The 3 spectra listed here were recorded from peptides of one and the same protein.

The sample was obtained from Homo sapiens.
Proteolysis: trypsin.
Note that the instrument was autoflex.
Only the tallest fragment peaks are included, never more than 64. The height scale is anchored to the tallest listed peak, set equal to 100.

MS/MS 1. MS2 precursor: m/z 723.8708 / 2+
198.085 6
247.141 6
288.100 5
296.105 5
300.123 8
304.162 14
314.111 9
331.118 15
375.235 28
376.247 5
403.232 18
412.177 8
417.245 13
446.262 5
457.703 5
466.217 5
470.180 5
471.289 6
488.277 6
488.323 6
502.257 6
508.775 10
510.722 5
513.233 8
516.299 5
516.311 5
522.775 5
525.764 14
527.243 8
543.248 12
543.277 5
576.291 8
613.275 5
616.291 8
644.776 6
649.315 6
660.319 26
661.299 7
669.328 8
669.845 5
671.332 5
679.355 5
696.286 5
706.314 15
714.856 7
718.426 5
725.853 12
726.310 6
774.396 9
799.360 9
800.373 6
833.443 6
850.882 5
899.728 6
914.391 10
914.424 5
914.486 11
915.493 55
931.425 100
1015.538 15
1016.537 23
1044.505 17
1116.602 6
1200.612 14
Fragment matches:
247.141,b2
304.162,b3
375.235,a4
403.232,b4
457.703,y8-NH3(2+)
466.217,y8(2+)
488.323,a5
516.311,b5
543.248,y5
706.314,y6
714.856,prec-H2O(2+)
914.391,y8-NH3
931.425,y8
1044.505,y9
1200.612,y11
Suggested sequence: FVGVIPQYHSSVN (confidence 99%)

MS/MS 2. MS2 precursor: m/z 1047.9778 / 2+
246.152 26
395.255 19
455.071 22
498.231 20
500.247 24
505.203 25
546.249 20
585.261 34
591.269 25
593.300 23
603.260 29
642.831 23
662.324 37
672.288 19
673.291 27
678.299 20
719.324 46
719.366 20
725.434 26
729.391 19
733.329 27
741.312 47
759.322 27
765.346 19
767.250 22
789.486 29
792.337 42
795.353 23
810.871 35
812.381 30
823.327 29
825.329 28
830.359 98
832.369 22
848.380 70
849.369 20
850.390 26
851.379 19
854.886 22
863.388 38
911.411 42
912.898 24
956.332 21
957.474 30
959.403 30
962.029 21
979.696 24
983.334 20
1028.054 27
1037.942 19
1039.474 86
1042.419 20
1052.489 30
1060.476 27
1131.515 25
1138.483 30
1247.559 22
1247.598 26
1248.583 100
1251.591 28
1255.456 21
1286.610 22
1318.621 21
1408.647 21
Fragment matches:
246.152,y2
546.249,b6
585.261,b7-H2O
591.269,y5
603.260,b7
672.288,b8-H2O
673.291,b8-NH3
678.299,y6
759.322,b9-H2O
792.337,y7
810.871,y17(2+)
830.359,b10-H2O
848.380,b10
863.388,y8
911.411,y19(2+)
1039.474,prec-NH3(2+)
1131.515,b13
1247.598,y12
1286.610,b15-NH3
1318.621,y13
Suggested sequence: SSVNSAGSSAPVSTANSTEDAR (confidence 99%)

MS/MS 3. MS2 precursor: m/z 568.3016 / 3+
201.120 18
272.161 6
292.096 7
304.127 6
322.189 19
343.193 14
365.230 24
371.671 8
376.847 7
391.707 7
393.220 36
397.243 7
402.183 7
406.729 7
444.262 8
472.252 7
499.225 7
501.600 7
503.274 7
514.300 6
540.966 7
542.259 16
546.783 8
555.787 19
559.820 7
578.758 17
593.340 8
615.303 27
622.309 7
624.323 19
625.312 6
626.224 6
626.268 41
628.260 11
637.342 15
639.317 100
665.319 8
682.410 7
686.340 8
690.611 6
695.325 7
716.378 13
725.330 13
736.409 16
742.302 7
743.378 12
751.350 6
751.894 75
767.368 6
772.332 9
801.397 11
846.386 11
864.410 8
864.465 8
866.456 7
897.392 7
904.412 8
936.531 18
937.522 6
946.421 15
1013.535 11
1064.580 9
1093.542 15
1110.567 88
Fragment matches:
201.120,b2
272.161,b3
322.189,int(ALH)
343.193,b4
472.252,int(PFVQ)
501.600,y13(3+)
542.259,y4
546.783,y9-H2O(2+)
555.787,y9(2+)
593.340,b6
615.303,y10-H2O(2+)
624.323,y10(2+)
639.317,y5
716.378,y12(2+)
743.378,y13-NH3(2+)
751.894,y13(2+)
767.368,y6
866.456,y7
936.531,b9
1013.535,y8
1064.580,b10
1093.542,y9-NH3
1110.567,y9
Suggested sequence: SLAALHPFVQPTHER (confidence 99%)

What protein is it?
Raftlin (RFTN1, Q14699).

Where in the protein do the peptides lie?
SLAALHPFVQPTHER (78-92), FVGVIPQYHSSVN (158-170), SSVNSAGSSAPVSTANSTEDAR (167-188).

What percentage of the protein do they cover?
8% of the protein: 46 of 578 residues.